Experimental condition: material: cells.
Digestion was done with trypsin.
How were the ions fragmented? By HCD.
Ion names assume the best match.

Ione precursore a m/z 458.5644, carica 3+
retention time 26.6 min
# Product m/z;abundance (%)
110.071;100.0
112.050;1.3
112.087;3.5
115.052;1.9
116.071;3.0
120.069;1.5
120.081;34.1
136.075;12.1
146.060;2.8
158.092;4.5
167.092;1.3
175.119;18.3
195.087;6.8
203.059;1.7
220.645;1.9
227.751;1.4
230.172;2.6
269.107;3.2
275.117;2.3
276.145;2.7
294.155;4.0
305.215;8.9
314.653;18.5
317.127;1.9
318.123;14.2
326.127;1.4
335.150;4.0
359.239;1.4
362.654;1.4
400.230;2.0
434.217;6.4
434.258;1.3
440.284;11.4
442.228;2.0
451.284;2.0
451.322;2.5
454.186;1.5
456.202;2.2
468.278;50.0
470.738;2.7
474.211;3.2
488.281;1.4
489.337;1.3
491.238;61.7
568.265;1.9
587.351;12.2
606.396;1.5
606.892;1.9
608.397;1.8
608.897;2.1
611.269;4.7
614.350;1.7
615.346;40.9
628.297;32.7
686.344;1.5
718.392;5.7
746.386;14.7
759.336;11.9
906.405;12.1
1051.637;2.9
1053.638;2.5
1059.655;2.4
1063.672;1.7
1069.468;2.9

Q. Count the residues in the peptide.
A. Length: 8 residues.

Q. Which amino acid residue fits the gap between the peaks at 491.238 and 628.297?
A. With a residue mass of 137.059, histidine (H) matches the gap of 137.059.

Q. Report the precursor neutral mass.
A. 1372.671 Da, where the mass equals 3 times (m/z − 1.00728).

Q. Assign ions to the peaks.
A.
H immonium 110.07
R-NH3 immonium 112.09
F immonium 120.08
Y immonium 136.08
y1-NH3 158.09
int. HG-CO 167.09
y1 175.12
int. HG 195.09
int. MH 269.11
int. HGV 294.16
whole tag 305.22
y5^2+ 314.65
int. GVC(cam) 317.13
y2-NH3 318.12
int. MHG 326.13
y2 335.15
y3 434.22
a1 440.28
b4^2+ 442.23
int. HGVC(cam) 454.19
b1 468.28
b5^2+ 470.74
y4-NH3 474.21
y4 491.24
a2 587.35
y5-NH3 611.27
b2 615.35
y5 628.30
a3 718.39
b3 746.39
y6 759.34
y7 906.41

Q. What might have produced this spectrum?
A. (tmtpro)-YFMHGVC(cam)R [0.99]

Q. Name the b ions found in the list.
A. b1, b2, b3, b4 and b5.